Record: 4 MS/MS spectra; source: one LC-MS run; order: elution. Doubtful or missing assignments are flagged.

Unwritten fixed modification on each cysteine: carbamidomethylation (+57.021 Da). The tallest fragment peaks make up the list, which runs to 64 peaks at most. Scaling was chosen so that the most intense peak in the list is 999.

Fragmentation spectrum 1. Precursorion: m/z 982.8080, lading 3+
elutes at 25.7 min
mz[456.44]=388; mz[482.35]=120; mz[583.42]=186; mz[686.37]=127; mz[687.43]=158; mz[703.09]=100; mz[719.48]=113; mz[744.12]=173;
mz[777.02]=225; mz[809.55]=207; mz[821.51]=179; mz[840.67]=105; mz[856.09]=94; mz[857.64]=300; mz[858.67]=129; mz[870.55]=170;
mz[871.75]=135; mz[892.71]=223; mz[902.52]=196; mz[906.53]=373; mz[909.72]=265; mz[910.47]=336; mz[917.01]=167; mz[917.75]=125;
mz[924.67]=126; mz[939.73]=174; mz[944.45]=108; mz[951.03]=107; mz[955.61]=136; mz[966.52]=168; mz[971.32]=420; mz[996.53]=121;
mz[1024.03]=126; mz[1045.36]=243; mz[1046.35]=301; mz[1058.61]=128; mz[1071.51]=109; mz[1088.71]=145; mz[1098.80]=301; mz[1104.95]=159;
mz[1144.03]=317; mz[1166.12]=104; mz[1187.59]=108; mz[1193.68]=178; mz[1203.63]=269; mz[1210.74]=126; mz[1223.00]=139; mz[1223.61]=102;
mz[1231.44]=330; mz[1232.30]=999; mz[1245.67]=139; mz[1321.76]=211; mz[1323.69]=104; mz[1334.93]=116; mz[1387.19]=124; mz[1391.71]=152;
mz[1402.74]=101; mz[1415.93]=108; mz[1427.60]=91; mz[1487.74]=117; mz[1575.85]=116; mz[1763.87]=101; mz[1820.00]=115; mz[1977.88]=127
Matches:
* AEVGKGESVITEEMN(+0.98)GKELSPGSGPGETR	favoured
Assignments: [(686.37, "y14^2 or y7-NH3"), (703.09, "y7"), (744.12, "y15^2"), (809.55, "y16^2"), (821.51, "y24^3"), (857.64, "y9 or b9"), (944.45, "y10"), (1045.36, "y20^2 or b20^2"), (1071.51, "b11"), (1166.12, "b23^2"), (1231.44, "y24^2"), (1575.85, "b15")]

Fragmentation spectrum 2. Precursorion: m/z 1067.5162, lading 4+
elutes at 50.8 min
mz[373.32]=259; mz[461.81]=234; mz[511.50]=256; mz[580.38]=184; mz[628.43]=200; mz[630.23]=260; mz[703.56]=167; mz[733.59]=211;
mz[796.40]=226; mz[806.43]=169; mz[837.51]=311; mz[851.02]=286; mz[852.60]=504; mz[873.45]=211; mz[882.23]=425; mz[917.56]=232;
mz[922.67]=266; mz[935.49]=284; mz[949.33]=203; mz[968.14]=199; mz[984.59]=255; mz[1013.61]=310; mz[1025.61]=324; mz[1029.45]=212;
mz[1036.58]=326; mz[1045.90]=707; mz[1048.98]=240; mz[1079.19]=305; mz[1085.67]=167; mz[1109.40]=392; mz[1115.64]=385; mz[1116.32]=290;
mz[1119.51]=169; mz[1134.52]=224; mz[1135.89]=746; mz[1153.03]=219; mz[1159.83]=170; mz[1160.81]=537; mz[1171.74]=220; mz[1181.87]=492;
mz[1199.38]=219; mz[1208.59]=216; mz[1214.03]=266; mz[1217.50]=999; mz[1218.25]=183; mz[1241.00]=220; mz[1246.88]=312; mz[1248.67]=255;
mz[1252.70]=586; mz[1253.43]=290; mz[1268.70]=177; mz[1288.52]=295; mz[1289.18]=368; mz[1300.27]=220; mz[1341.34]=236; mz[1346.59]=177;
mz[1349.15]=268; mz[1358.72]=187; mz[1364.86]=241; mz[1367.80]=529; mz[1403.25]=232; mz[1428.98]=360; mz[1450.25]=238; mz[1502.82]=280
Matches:
* IHFISPNIYCCGAGTAADTDMTTQLISSNLELHSLTTGR as its M+1 isotope	favoured
Assignments: [(461.81, "b8^2"), (511.50, "b4"), (580.38, "b5-H2O"), (703.56, "b11^2"), (882.23, "b16^2"), (917.56, "b17^2"), (922.67, "b8"), (935.49, "y17^2 or y27^3"), (1013.61, "y9"), (1025.61, "b19^2"), (1085.67, "b9"), (1109.40, "y20^2"), (1115.64, "y31^3"), (1159.83, "y21^2"), (1199.38, "b22^2"), (1217.50, "y22^2"), (1252.70, "y23^2 or y35^3"), (1288.52, "y24^2"), (1364.86, "b38^3")]

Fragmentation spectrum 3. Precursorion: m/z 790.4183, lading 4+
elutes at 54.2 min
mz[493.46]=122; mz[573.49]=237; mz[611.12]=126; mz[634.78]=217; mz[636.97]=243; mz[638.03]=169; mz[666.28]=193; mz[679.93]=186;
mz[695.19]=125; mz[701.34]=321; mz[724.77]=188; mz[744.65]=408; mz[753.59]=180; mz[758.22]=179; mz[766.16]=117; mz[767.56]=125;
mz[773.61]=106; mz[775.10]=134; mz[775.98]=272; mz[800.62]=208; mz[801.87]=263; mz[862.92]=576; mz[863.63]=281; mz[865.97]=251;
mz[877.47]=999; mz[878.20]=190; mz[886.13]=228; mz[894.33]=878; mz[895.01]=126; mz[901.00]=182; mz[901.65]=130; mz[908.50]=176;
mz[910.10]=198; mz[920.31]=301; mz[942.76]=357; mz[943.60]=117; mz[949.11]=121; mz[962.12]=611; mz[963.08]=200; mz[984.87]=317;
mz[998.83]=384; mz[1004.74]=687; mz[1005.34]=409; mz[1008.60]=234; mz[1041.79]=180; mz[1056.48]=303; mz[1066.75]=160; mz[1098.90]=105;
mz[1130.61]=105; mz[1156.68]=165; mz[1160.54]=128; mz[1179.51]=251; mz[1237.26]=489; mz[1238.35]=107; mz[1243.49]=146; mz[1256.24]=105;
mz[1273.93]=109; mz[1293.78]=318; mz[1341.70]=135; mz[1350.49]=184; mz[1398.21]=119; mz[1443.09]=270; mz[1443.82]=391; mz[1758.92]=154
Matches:
* ELASQ(+0.98)PDVDGFLVGGASLKPEFVDIINAKQ	uncertain
* ELASQPDVDGFLVGGASLKPEFVDIINAKQ as its M+1 isotope	outside chance
Assignments, taking the likeliest candidate: [(573.49, "y5"), (701.34, "y12^2"), (758.22, "y13^2"), (773.61, "y22^3"), (865.97, "y16^2"), (877.47, "y25^3"), (894.33, "y17^2"), (920.31, "y26^3"), (1056.48, "b21^2"), (1160.54, "b11"), (1179.51, "b23^2"), (1237.26, "b24^2"), (1293.78, "b25^2"), (1350.49, "b26^2"), (1398.21, "b27-H2O^2"), (1443.09, "b28^2")]

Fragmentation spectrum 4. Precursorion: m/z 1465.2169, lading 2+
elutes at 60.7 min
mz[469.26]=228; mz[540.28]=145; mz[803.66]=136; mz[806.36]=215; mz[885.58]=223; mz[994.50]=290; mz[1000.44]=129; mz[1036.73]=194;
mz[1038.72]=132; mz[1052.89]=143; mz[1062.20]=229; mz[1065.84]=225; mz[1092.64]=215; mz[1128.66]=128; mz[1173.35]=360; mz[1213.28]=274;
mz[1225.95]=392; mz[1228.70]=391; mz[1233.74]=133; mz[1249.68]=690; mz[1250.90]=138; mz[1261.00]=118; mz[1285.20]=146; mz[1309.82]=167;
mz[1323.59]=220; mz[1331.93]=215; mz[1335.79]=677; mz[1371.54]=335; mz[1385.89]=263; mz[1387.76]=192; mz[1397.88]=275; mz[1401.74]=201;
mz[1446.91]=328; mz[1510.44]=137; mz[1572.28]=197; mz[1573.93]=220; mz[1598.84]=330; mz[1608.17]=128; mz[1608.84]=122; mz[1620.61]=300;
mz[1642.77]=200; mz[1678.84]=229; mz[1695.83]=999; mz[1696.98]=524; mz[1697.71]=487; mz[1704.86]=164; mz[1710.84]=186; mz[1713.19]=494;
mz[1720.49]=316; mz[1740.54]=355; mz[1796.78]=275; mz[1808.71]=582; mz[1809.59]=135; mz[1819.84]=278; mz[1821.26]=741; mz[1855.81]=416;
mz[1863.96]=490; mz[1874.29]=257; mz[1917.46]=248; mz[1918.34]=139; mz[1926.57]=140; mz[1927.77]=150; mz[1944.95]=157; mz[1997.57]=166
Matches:
* GQGVYLGMPGCLPAYDALAGQFIEASSR as its M+1 isotope	uncertain
Assignments: [(806.36, "b8"), (885.58, "b9-H2O"), (994.50, "y9"), (1062.20, "y20^2"), (1233.74, "b12"), (1249.68, "y12"), (1285.20, "y24-H2O^2"), (1401.74, "b14"), (1598.84, "y15"), (1678.84, "y16-NH3"), (1695.83, "y16"), (1696.98, "y16 isotope"), (1863.96, "b18")]

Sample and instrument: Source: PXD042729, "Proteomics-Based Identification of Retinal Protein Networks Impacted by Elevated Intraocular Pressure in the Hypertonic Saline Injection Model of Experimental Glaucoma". The sample material stems from Rattus norvegicus. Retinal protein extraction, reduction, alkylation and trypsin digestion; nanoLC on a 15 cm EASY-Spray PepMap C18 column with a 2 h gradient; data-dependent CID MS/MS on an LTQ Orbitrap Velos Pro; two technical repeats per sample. The sample: strain: Brown Norway; material: retina. Cleaved with trypsin. The experiment used LTQ Orbitrap Velos as its mass spectrometer. Low-resolution MS/MS; allow 0.5 m/z on fragment masses.